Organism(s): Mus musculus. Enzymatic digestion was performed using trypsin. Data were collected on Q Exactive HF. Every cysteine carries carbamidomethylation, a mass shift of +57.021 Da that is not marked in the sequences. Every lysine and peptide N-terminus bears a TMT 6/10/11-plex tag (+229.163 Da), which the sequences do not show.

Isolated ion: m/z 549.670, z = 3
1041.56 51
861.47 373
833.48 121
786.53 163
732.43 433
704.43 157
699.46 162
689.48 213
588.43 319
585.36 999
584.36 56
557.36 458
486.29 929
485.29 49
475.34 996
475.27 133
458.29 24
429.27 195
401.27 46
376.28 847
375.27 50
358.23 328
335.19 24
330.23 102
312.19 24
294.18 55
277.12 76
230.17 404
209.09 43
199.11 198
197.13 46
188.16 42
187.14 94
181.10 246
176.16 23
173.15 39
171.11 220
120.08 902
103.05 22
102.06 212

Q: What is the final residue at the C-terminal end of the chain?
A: Lysine, written K.

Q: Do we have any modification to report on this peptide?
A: Nope.

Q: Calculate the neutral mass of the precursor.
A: Using (m/z − 1.00728) × 3, the mass is 1645.988 Da.

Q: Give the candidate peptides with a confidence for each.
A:
1) QAGVFEPTIVK (99%)

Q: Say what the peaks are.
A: 102.06 is imm. E; 120.08 is imm. F; 171.11 is internal-PT-CO; 181.10 is internal-PT-H2O; 199.11 is internal-PT; 230.17 is intact tag; 277.12 is internal-FE; 294.18 is internal-PTI-H2O; 312.19 is internal-PTI; 330.23 is a1; 358.23 is b1; 376.28 is y1; 401.27 is a2; 429.27 is b2; 458.29 is y6^2+; 475.34 is y2; 486.29 is b3; 557.36 is a4; 585.36 is b4; 588.43 is y3; 689.48 is y4; 704.43 is a5; 732.43 is b5; 786.53 is y5; 833.48 is a6; 861.47 is b6; 1041.56 is b8-H2O

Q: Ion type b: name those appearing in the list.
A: b1, b2, b3, b4, b5 and b6.

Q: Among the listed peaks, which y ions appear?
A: y1, y2, y3, y4, y5 and y6.

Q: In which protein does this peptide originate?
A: T-complex protein 1 subunit alpha (Tcp1, P11983), residues 500 to 510.

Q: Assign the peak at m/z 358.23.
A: m/z 358.23 corresponds to b1, i.e. the first residue (Q), charge 1+.